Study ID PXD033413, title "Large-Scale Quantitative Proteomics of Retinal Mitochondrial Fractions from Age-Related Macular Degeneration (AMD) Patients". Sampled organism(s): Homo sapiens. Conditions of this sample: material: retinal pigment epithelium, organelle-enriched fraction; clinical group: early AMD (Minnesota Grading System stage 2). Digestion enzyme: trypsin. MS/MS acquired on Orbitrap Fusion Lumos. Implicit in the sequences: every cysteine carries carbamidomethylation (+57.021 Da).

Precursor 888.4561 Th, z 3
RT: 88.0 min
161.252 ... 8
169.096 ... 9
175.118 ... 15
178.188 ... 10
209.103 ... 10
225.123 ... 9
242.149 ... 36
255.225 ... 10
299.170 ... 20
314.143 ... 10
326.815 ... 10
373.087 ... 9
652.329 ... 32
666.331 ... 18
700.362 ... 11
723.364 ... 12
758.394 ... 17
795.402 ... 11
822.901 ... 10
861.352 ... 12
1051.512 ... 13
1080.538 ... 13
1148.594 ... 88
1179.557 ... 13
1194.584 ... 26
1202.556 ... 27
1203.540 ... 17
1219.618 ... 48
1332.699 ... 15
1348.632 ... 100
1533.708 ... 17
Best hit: VLQAAHMLTDNHLAPSEEYGLVVR (0.90)
Formula: C117H187N33O36S; Calculated monoisotopic mass: 2662.3537 Da; Precursor error: -2.7 ppm; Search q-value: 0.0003; Residues the ladder does not order: V1-D10, P15-V23
Marked peaks: 1148.594 [y10]; 1219.618 [y11]; 1194.584 [b11]; 666.331 [b12^2]; 758.394 [b14^2]; 1332.699 [y12]; 175.118 [y1]; 1080.538 [b10]